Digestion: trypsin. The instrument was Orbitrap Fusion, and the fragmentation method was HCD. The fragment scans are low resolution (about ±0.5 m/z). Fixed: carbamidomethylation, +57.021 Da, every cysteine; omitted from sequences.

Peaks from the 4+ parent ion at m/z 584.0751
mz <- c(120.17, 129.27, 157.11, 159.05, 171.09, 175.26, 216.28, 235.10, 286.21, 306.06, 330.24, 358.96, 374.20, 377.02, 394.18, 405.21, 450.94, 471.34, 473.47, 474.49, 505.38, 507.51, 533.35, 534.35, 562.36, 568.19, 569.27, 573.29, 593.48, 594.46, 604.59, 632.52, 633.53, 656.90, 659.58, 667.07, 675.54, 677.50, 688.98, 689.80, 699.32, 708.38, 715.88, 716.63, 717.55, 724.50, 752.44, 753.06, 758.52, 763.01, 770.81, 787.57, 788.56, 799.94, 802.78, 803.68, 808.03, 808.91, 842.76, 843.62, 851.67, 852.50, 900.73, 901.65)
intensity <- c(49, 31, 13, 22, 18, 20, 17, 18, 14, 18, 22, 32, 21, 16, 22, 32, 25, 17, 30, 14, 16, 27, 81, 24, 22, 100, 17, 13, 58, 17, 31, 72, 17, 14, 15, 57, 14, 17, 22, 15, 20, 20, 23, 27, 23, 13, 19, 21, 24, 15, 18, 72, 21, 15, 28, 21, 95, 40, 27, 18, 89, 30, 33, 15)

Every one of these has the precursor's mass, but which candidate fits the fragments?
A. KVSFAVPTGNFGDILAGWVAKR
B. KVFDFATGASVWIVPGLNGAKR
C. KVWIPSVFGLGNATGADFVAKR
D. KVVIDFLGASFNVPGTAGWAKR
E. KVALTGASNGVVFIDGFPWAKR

Chosen: A (KVSFAVPTGNFGDILAGWVAKR). In terms of matched b and y ions, the counts are 22 for A, 9 for B, 6 for C, 3 for D and 6 for E.

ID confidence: 99%
Fragment ions: 120.17 = immonium F, 175.26 = y1, 358.96 = y6(2+), 450.94 = y8(2+), 473.47 = y4, 507.51 = y9(2+), 533.35 = b5, 534.35 = b5 M+1, 568.19 = y16(3+), 593.48 = y11(2+), 632.52 = b6, 633.53 = b6 M+1, 659.58 = y5, 667.07 = y12(2+), 716.63 = y6, 752.44 = y14(2+), 787.57 = y7, 788.56 = y7 M+1, 851.67 = y16(2+), 900.73 = y8, 901.65 = y8 M+1